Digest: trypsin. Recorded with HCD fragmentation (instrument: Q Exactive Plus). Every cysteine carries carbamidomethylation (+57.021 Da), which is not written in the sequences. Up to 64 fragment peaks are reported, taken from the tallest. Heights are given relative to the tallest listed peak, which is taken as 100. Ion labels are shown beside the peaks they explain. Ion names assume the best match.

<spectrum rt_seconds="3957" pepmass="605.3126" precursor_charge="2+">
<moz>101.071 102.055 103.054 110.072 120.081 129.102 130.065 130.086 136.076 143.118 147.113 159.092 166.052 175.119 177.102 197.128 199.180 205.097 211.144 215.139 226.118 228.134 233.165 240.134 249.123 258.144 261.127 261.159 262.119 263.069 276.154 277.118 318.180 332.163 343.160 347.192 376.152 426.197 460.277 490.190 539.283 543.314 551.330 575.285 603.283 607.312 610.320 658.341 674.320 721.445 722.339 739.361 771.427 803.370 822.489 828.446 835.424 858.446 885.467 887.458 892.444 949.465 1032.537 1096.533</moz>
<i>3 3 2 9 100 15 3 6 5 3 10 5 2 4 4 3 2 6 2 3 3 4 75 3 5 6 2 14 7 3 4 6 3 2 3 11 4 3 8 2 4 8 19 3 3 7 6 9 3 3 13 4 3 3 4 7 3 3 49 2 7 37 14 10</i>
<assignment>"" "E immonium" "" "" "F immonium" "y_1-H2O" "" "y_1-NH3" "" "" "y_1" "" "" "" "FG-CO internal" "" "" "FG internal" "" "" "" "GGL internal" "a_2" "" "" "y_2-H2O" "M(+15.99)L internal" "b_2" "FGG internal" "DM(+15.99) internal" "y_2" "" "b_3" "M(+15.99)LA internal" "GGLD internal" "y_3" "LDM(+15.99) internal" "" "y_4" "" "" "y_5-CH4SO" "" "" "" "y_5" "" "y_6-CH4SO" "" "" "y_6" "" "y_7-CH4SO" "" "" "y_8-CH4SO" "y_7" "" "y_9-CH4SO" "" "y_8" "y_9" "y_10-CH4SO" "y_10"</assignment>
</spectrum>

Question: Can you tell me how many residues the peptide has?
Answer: Residue count: 11.

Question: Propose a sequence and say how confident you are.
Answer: IFGGLDM(+15.99)LAEK, 0.99

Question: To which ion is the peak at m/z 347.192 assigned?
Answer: The signal at m/z 347.192 is annotated y_3: the last 3 residues (AEK), charge 1+.